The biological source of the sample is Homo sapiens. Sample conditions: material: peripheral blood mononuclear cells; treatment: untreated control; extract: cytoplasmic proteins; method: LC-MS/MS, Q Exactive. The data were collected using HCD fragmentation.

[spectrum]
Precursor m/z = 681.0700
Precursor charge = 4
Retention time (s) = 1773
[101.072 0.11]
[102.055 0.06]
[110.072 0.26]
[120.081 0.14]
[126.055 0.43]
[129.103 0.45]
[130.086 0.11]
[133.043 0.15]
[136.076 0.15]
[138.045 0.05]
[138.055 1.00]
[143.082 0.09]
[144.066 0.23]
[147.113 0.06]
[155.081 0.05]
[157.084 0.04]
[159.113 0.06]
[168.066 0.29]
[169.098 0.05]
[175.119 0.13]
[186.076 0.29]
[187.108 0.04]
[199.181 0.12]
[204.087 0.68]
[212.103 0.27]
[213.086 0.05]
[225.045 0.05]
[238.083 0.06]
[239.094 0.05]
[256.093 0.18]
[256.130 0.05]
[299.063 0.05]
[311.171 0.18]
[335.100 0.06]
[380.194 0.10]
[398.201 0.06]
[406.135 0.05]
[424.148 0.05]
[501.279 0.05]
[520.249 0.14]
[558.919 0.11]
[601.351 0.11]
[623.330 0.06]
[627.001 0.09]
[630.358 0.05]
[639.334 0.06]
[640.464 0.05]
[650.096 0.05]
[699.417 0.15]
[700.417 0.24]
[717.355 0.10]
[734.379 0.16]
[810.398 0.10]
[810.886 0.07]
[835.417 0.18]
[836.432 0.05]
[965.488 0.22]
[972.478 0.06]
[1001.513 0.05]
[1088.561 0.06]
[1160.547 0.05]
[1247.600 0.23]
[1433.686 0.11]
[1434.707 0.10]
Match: RMSGEC(cam)APNVSVSVSTSHTTISGGGSR (90%)
Chemical formula: C107H181N37O42S2; Calculated monoisotopic mass: 2720.2606 Da; Precursor error: -3.6 ppm; Matched intensity: 22%; Cleavages seen: 10 of 26; Protein match: Keratin, type II cytoskeletal 1 (KRT1, P04264); Residues: 492-518; Taxon: Homo sapiens; Observed mass: 2720.251 Da
Peak identities: imm. H 110.072, y13 1247.600, y20++ 965.488, y9 835.417, y8 734.379, imm. C(cam) 133.043, y6 520.249, y1 175.119, y15 1433.686, y15++ 717.355, y17++ 810.398, imm. E 102.055, y10 972.478, y12 1160.547